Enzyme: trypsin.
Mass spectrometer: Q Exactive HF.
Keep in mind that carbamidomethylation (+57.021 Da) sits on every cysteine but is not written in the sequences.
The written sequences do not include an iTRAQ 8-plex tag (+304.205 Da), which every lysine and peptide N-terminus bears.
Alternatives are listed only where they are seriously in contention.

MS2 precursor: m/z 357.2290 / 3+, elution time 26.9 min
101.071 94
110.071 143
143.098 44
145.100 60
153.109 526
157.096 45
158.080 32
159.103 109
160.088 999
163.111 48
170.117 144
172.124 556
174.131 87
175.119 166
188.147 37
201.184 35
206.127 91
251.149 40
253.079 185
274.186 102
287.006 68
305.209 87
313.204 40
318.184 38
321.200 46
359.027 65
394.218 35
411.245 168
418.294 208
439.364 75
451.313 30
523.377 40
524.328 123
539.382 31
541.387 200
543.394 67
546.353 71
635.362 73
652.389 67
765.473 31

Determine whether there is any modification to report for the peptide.
No.

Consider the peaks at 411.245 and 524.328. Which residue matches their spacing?
A residue mass of 113.084, that of leucine or isoleucine (L/I), matches the observed gap of 113.083.

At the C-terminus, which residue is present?
Residue: arginine (R).

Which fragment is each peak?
[(175.12, "y(1)"), (411.25, "y(3)"), (206.13, "y(3)++"), (524.33, "y(4)"), (652.39, "y(6)"), (418.29, "b(1)"), (546.35, "b(3)"), (394.22, "y(3)-NH3"), (635.36, "y(6)-NH3"), (318.18, "y(6)-NH3++"), (110.07, "immonium H")]

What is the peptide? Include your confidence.
#1 IGAIVHR (probable)

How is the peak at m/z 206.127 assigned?
Ion: y(3)++. m/z: 206.127. Corresponds to the last 3 residues (VHR), charge 2+.

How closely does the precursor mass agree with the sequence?
m/z calculated: 357.2310. Resulting error: -5.5 ppm.

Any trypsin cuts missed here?
Missed sites: 0.